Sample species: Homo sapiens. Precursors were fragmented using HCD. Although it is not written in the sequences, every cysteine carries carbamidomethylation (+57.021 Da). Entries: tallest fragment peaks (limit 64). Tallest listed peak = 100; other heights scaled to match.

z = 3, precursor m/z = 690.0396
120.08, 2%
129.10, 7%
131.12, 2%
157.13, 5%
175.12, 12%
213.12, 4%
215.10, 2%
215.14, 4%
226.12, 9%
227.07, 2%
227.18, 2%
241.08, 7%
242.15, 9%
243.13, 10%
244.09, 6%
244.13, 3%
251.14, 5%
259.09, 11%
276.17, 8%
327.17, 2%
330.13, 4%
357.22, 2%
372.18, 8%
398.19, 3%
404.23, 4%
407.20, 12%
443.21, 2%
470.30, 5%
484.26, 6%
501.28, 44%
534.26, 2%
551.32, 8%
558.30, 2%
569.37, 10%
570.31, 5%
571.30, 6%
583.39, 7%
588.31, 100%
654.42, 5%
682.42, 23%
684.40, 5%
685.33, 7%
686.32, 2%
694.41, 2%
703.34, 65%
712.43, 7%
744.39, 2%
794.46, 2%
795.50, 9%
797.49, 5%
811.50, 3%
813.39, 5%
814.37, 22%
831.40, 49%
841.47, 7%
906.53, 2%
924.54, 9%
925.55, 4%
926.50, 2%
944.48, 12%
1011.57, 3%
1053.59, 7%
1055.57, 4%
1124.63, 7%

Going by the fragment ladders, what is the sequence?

The precursor at m/z 690.0396 with charge 3+ has a neutral mass of 2067.097 Da.

Series: y; read from: C-terminus; start: water plus a proton (19.018):
y1 175.12: +156.10 = R
y2 276.17: +101.05 = T
y3 404.23: +128.06 = Q
y4 501.28: +97.05 = P
y5 588.31: +87.03 = S
y6 703.34: +115.03 = D
y7 831.40: +128.06 = Q
y8 944.48: +113.08 = L/I
How far from the last y ion to MH+? 1123.62 = unidentified residues

With a proton (1.007) as the starting point, the b ladder from the N-terminus reads:
b? 213.12: +212.11 = unidentified residues
b? 682.42: +469.30 = unidentified residues
b? 795.50: +113.08 = L/I
b? 1053.59: +258.09 = a gap consistent with E + E
b? 1124.63: +71.04 = A

Sequence with mass gaps: <gap 212.11><gap 469.30>L<gap 258.09>ALQDSPQTR. Leu and Ile weigh the same, so both are written L.

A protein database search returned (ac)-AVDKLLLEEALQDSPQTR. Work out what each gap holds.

(ac)-AV accounts for the 212.11 gap (calc. 212.116).
DKLL accounts for the 469.30 gap (calc. 469.290).
EE accounts for the 258.09 gap (calc. 258.085).
Peptide mass: 2067.085 Da (calculated).

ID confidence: 99%
Ions assigned:
- 175.12: y1
- 276.17: y2
- 404.23: y3
- 501.28: y4
- 251.14: y4++
- 588.31: y5
- 703.34: y6
- 831.40: y7
- 944.48: y8
- 213.12: b2
- 682.42: b6
- 795.50: b7
- 1053.59: b9
- 1124.63: b10
- 484.26: y4-NH3
- 570.31: y5-H2O
- 685.33: y6-H2O
- 686.32: y6-NH3
- 813.39: y7-H2O
- 814.37: y7-NH3
- 407.20: y7-H2O++
- 551.32: b5-H2O
- 906.53: b8-H2O
- 654.42: a6
- 215.10: internal VD
- 215.14: internal LE-CO
- 226.12: internal PQ
- 227.18: internal LL
- 241.08: internal EE-H2O
- 242.15: internal LQ
- 243.13: internal LE
- 244.09: internal QD
- 244.13: internal DK
- 259.09: internal EE
- 327.17: internal PQT
- 330.13: internal EEA
- 357.22: internal DKL
- 372.18: internal LEE
- 443.21: internal LEEA
- 470.30: internal DKLL